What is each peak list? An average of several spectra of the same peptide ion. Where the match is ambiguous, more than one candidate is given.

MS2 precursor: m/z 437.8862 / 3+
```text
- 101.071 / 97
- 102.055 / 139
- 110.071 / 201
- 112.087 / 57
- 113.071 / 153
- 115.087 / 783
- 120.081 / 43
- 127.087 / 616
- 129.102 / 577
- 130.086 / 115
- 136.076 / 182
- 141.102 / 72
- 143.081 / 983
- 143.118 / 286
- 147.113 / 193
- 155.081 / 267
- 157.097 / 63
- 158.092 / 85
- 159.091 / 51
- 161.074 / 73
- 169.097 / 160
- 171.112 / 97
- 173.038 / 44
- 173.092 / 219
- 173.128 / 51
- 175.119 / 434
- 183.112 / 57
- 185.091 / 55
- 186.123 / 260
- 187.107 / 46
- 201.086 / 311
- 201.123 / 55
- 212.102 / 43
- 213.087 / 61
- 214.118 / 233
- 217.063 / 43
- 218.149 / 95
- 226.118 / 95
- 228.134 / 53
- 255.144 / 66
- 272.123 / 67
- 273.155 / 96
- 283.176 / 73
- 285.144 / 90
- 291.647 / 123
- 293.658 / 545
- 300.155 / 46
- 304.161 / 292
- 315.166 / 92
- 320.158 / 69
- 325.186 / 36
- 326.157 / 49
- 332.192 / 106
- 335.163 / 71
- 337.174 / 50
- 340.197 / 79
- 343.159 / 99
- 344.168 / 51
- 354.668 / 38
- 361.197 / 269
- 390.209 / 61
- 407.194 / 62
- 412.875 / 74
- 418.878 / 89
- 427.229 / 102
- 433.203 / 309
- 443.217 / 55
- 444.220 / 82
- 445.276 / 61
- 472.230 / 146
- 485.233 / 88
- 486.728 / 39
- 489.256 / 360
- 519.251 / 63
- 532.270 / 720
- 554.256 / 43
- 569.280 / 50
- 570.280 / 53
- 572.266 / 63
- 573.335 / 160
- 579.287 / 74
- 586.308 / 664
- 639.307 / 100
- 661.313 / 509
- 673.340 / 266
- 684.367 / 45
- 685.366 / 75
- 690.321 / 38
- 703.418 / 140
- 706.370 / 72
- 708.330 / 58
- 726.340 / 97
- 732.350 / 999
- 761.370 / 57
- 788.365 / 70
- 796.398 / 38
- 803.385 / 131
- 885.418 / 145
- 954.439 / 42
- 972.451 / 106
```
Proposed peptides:
1. GPGKSPDSPQWR	99%
Formula: C57H86N18O18 | Backbone bonds with an ion: 11 of 11 | Source protein: Outer-membrane lipoprotein LolB (lolB, P61320) | Residues: 29-40 | Stretches of unproven order: none
What each peak is: [(586.308, "y4"), (127.087, "a2"), (293.658, "y4^2+"), (175.119, "y1"), (489.256, "y3"), (361.197, "y2"), (155.081, "b2"), (673.340, "y5"), (214.118, "b5^2+"), (472.230, "y3-NH3"), (885.418, "y7"), (972.451, "y8"), (427.229, "b5"), (639.307, "b7"), (101.071, "imm Q"), (726.340, "b8"), (273.155, "internal-GKS"), (285.144, "y4-NH3^2+"), (418.878, "y11^3+"), (158.092, "y1-NH3"), (340.197, "b4"), (579.287, "y10^2+"), (283.176, "internal-PGK"), (788.365, "y6"), (320.158, "b7^2+"), (255.144, "internal-GKS-H2O"), (708.330, "b8-H2O"), (112.087, "imm R-NH3"), (443.217, "y7^2+"), (570.280, "y10-H2O^2+"), (344.168, "y2-NH3"), (159.091, "imm W"), (337.174, "y5^2+"), (212.102, "b3"), (954.439, "y8-H2O"), (486.728, "y8^2+"), (354.668, "b8-H2O^2+")]

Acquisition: The sample originates from Escherichia coli. Spectra were acquired by HCD fragmentation.